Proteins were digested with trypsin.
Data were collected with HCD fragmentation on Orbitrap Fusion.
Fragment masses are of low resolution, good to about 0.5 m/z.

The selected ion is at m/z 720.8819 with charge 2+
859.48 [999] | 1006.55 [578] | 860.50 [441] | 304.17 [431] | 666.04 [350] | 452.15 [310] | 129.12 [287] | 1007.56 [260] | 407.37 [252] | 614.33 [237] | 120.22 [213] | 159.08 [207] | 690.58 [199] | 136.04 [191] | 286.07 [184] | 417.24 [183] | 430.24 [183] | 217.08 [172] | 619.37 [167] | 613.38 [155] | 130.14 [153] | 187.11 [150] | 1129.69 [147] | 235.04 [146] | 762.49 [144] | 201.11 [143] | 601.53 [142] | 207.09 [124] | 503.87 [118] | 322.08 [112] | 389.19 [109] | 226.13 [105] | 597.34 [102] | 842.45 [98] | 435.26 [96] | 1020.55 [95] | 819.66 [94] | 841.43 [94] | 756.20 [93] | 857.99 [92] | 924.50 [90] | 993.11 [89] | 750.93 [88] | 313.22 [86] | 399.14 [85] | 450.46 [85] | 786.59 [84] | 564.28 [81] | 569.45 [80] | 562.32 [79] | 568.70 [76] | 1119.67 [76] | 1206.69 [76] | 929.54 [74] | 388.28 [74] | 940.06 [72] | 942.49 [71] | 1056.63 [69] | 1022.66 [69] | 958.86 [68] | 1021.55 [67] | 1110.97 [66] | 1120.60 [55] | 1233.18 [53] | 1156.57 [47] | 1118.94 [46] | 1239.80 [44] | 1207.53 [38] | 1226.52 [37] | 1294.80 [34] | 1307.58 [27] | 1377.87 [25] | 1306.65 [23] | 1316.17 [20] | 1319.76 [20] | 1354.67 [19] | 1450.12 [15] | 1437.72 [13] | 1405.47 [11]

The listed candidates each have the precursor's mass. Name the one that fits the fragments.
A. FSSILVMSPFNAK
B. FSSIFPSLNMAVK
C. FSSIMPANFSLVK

B, namely FSSIFPSLNMAVK. b and y ions matched: 8 for A, 13 for B and 8 for C.

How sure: 0.99
Fragment ions: 562.32 y5, 762.49 y7, 859.48 y8, 1006.55 y9, 503.87 y9^2+, 1119.67 y10, 1206.69 y11, 235.04 b2, 322.08 b3, 435.26 b4, 1294.80 b12, 129.12 y1-18, 841.43 y8-18, 842.45 y8-17, 217.08 b2-18, 304.17 b3-18, 417.24 b4-18, 564.28 b5-18, 207.09 a2, 407.37 a4, 430.24 y4-18 or y8^2+, 860.50 y8 iso1, 1007.56 y9 iso1, 1120.60 y10 iso1, 1207.53 y11 iso1